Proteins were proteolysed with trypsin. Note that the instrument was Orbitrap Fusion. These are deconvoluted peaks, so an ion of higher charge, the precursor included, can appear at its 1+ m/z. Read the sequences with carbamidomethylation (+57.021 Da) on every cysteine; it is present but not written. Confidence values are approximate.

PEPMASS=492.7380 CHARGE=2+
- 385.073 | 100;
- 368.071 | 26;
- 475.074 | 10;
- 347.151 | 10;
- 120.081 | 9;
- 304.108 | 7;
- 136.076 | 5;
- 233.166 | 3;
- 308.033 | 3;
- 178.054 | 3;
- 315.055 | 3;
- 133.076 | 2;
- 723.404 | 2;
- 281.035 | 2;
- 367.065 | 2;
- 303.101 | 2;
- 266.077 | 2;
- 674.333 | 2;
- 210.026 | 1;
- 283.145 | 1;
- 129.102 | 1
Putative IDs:
1. YFNAAGWR, probability 60%
2. none of these, probability 40%
Peak annotations: imm. F (120.081), imm. Y (136.076), a2 (283.145), y6 (674.333)